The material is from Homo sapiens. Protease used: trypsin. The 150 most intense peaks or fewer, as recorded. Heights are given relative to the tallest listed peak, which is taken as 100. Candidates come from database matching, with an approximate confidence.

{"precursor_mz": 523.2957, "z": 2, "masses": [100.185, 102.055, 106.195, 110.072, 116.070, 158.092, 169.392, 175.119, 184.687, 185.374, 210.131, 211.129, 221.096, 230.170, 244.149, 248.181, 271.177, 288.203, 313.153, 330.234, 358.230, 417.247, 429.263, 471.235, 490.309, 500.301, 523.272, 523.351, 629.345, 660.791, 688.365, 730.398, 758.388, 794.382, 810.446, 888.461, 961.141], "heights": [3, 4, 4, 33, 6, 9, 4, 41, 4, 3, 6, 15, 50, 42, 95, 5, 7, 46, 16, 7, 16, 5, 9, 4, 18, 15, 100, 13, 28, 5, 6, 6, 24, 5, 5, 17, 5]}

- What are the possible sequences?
  [TMT6plex]-QAAEEIR
Posterior probability: 90%
Runners-up: [TMT6plex]-NGVEEIR 10%

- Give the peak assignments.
  102.055	imm(E)
158.092	y1-NH3
175.119	y1
230.170	whole tag
271.177	y2-NH3
288.203	y2
330.234	a1
358.230	b1
417.247	y3
429.263	b2
500.301	b3
629.345	b4
688.365	y6
730.398	a5
758.388	b5

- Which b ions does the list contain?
  b1, b2, b3, b4 and b5.

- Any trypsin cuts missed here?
  Missed cleavages: none.

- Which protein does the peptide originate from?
  Dual specificity tyrosine-phosphorylation-regulated kinase 2 (DYRK2, Q92630), residues 262 to 268; the same sequence is also encoded elsewhere (other genes: 2).

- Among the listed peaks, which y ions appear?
  y1, y2, y3 and y6.